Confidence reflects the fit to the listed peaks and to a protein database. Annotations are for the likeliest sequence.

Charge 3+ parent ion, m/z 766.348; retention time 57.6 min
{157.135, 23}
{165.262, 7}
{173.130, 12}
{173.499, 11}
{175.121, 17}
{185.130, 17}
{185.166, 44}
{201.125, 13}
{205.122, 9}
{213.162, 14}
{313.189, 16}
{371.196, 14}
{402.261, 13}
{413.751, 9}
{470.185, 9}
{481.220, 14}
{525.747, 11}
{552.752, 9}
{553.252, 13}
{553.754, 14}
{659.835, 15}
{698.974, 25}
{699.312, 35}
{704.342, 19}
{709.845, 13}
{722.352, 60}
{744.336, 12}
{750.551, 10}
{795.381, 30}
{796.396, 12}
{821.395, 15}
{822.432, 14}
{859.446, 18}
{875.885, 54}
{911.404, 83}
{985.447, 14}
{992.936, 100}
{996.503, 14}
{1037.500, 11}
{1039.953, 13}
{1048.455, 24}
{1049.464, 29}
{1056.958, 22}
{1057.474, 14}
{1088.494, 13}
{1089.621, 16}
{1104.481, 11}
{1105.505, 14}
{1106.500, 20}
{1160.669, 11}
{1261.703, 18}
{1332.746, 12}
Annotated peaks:
175.121  y1 +R
402.261  y3 +AR
859.446  y7
709.845  y12(2+)
795.381  y14(2+) +GN
875.885  y15(2+) +C(+58.01)
911.404  y16(2+) +A
992.936  y17(2+) +Y
1056.958  y18(2+) +Q
185.130  b2 +AL
313.189  b3 +Q
1048.455  y18-NH3(2+)
157.135  a2
185.166  LV-CO internal
213.162  LV internal
Plausible peptides: {"ALQYAC(+58.01)GNALVC(+58.01)DNVEDARR": "90%"}
Modifications: carboxymethylation on C6 and carboxymethylation on C12
Molecular formula: C93H149N29O35S2
Monoisotopic mass: 2296.0212 Da
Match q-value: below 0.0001
Source protein: Structural maintenance of chromosomes protein 1A (Smc1a, Q9CU62)
Species: Mus musculus
Residues whose order the peaks leave open: A1-L2, G7-N8, A9-D13, N14-D17, A18-R19

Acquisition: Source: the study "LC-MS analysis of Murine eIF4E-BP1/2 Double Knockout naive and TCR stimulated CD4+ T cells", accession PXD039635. This one is from Mus musculus. Recorded for this sample: material: CD4+ T cells. The proteins had been digested by trypsin. Acquired on Orbitrap Fusion.